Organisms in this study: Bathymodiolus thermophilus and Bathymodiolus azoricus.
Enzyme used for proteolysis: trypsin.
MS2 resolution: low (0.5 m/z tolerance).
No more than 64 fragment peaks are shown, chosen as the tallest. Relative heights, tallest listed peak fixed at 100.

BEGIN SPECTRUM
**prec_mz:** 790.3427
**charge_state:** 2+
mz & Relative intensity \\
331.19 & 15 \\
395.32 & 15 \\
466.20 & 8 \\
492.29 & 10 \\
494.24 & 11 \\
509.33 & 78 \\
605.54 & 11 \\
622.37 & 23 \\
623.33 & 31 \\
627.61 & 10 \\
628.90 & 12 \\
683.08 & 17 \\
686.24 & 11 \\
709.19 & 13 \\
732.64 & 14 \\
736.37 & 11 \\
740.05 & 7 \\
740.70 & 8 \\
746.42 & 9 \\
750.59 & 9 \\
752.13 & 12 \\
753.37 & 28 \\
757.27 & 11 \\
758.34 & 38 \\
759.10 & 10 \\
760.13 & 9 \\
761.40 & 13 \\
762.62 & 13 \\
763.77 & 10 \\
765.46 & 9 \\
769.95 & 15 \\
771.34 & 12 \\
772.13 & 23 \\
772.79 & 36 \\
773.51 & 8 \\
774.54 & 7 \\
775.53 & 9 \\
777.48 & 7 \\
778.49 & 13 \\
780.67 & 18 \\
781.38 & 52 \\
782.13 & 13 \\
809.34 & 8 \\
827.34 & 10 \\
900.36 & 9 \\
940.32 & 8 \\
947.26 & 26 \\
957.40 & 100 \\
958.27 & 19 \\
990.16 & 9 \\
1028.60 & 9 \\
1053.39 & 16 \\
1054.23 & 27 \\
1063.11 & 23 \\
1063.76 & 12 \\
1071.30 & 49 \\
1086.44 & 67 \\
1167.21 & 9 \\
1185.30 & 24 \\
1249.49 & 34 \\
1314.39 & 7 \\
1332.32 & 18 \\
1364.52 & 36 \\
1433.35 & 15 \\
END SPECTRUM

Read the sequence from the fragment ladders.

The uncharged mass of the precursor at m/z 790.3427 (2+) is 1578.671 Da.

We read the y series from the C-terminus, starting from water plus a proton (19.018):
y(n) 395.32: +376.30 = a gap (residues unknown)
y(n) 509.33: +114.01 = N
y(n) 622.37: +113.04 = L/I
y(n) 753.37: +131.00 = M
y(n) 900.36: +146.99 = perhaps F, or M(+15.99)
y(n) 957.40: +57.04 = G
y(n) 1086.44: +129.04 = E
y(n) 1249.49: +163.05 = Y
y(n) 1364.52: +115.03 = D
Intact peptide (MH+) less the final y ion: 215.16 = a gap that could be K/Q + S, or N + T

Take a proton (1.007) as the start and read the b series from the N-terminus:
b(n) 331.19: +330.18 = a gap (residues unknown)
b(n) 494.24: +163.05 = Y
b(n) 623.33: +129.09 = E
b(n) 827.34: +204.01 = a gap that could be C + T, or F + G, or G + M(+15.99)
b(n) 1071.30: +243.96 = a gap that could be D + E, or F + P, or L/I + M, or M(+15.99) + P
b(n) 1185.30: +114.00 = N
b(n) 1332.32: +147.02 = F
b(n) 1433.35: +101.03 = T
Last b -> MH+ - H2O (whole peptide): 128.32 = K/Q

Putting the steps together: <gap 215.16>DYEG<gap 146.99>MLNFT(K/Q). This is not a full sequence. I and L are not distinguished.

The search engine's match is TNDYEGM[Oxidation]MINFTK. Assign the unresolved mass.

The gap of 215.16 is TN, calculated 215.091.
The gap of 146.99 is M[Oxidation], calculated 147.035.
The whole peptide comes to 1578.669 Da, against 1578.671 measured.

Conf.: 0.99
Annotation: 957.40 y8 | 509.33 y4 | 1086.44 y9 | 781.38 parent-H2O++ | 1071.30 b9 | 1364.52 y11 | 1249.49 y10 | 623.33 b5 | 753.37 y6 | 1185.30 b10 | 622.37 y5 | 1332.32 b11 | 683.08 y11++ | 1053.39 b9-H2O | 395.32 y3 | 331.19 b3 | 1433.35 b12 | 494.24 b4 | 736.37 y6-NH3 | 827.34 b7 | 492.29 y4-NH3 | 900.36 y7 | 809.34 b7-H2O | 940.32 b8-H2O or y8-NH3 | 466.20 a4 | 1314.39 b11-H2O | 740.05 y12++